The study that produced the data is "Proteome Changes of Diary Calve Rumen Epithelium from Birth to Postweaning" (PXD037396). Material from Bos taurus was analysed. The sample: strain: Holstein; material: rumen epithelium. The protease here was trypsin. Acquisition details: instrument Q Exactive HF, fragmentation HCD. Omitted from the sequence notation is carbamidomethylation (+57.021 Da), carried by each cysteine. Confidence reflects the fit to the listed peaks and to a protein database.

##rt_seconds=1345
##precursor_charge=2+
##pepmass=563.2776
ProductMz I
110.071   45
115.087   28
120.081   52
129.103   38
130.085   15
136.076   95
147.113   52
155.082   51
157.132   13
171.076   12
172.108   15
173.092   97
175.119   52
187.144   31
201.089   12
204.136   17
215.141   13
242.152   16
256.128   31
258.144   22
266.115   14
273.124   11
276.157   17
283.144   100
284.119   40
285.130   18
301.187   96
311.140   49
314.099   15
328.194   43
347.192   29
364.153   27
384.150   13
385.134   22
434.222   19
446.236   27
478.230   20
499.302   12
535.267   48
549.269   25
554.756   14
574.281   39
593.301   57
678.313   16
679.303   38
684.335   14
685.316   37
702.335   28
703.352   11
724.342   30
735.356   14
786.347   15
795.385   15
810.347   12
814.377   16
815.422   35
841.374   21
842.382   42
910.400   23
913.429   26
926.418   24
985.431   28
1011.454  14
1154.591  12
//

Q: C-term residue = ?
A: Lysine, K.

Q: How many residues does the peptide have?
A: Number of residues: 10.

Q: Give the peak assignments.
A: {"y1": 147.11, "y2": 204.14, "y3": 301.19, "y6": 574.28, "y7": 702.34, "y8": 815.42, "b2": 311.14, "y1-H2O": 129.10, "y1-NH3": 130.09, "y7-H2O": 684.34, "y7-NH3": 685.32, "b6-H2O": 678.31, "b6-NH3": 679.30, "a2": 283.14, "imm F": 120.08, "imm Y": 136.08}

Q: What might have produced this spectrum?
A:
* FYIQGSEPGK	fairly high

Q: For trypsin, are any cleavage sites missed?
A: None were missed.